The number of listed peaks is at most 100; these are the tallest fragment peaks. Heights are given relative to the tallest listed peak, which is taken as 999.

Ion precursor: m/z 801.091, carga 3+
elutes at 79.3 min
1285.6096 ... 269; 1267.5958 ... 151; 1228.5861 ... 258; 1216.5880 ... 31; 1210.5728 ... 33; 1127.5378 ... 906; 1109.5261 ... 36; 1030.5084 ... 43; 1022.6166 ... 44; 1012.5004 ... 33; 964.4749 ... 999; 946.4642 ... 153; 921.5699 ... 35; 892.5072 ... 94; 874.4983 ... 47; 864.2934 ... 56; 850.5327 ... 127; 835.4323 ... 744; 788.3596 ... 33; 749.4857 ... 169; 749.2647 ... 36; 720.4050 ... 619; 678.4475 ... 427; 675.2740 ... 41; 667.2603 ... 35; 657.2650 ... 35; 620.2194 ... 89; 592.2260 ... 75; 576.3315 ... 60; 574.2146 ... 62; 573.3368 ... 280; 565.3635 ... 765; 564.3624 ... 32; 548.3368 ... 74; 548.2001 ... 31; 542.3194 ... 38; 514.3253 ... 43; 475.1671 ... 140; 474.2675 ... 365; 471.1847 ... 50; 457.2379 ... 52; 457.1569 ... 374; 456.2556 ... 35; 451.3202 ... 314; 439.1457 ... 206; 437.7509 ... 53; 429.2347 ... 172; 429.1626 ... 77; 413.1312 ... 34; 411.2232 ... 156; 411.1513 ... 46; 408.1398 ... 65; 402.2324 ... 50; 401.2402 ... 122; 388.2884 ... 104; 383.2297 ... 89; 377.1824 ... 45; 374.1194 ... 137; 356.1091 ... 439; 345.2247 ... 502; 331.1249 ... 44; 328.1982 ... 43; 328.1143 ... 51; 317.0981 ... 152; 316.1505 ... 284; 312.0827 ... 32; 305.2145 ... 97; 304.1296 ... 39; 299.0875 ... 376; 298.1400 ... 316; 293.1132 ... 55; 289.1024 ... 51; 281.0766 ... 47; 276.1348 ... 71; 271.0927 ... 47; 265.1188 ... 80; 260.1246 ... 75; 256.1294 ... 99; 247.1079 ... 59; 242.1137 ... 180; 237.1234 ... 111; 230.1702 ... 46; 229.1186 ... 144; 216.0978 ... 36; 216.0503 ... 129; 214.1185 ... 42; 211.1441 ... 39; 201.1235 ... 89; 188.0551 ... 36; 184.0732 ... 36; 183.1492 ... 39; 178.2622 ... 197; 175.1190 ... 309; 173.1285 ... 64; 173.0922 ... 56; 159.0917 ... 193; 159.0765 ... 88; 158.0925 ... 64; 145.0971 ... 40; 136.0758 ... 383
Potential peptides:
1. IDSIISQDSAWYTATAINK(tmtpro) - 0.99
PTMs: a TMTpro tag on K19; Monoisotopic mass: 2400.2497 Da; Cleavages seen: 13 of 18; Observed mass: 2400.251 Da; Residues the ladder does not order: I1-D2, S6-A10
Annotated peaks:
- imm. Y, 136.0758
- imm. W, 159.0917
- a2, 201.1235
- b2, 229.1186
- b3-18, 298.1400
- intact tag, 305.2145
- b3, 316.1505
- int. SQD, 331.1249
- a4, 401.2402
- b4-18, 411.2232
- b4, 429.2347
- y1, 451.3202
- a5, 514.3253
- b5, 542.3194
- y2-17, 548.3368
- y2, 565.3635
- y3, 678.4475
- y4, 749.4857
- y5, 850.5327
- y6, 921.5699
- b10-18, 1012.5004
- y7, 1022.6166
- b10, 1030.5084
- b11, 1216.5880

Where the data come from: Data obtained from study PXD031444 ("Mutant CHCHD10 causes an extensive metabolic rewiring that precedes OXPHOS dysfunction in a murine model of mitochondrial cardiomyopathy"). Taxon: Mus musculus. Sample details: material: heart. For digestion, trypsin was used. Instrument used: Orbitrap Fusion Lumos. Fragmentation used: HCD.